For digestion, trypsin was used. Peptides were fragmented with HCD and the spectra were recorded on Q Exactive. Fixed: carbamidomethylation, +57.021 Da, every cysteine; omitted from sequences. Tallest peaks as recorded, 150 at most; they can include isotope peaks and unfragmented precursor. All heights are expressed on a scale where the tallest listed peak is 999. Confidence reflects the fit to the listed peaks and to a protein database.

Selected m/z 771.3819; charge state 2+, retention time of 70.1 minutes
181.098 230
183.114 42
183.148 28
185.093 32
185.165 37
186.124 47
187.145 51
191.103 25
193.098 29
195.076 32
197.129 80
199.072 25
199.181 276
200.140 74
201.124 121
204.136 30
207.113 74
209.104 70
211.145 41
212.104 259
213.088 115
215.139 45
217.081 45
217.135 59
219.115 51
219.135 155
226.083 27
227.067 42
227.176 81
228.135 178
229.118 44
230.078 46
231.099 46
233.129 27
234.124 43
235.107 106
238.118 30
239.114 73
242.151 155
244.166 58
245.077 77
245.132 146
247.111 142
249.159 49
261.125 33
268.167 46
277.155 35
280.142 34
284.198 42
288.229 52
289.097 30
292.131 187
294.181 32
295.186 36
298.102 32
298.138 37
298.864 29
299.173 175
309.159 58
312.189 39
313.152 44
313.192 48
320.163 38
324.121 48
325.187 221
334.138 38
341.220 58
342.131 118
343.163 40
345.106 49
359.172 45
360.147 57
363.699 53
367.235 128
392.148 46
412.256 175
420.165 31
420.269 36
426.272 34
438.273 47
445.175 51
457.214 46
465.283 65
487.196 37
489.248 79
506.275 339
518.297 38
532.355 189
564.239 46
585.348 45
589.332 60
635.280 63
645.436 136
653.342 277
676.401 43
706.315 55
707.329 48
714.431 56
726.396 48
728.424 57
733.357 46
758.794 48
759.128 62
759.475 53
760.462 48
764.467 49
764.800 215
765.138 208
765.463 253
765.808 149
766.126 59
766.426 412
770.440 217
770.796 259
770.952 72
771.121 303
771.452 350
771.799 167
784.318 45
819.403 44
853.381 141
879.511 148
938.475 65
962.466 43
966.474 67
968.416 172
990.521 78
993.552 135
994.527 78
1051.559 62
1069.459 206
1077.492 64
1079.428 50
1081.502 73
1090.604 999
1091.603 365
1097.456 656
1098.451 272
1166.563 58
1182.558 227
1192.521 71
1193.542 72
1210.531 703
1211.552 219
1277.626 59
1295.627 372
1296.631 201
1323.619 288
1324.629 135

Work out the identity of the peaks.
219.135 y2 +IS | 245.077 b2 +ED | 392.148 b3 +F | 853.381 b7 | 968.416 b8 +D | 1097.456 b9 +E | 1210.531 b10 +L | 1323.619 b11 +I | 201.124 y2-H2O | 990.521 y8-H2O | 227.067 b2-H2O | 445.175 b4-H2O | 1079.428 b9-H2O | 1192.521 b10-H2O | 217.081 a2 | 1069.459 a9 | 1295.627 a11 | 334.138 int DFA | 564.239 int YRDE | 1098.451 b9+i | 1296.631 a11+i | 1324.629 b11+i

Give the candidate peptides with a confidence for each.
1. EDFAAYRDELIIS - very high, 99%

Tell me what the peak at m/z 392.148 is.
The peak at m/z 392.148 is the ion b3, which here means the first 3 residues (EDF), charge 1+.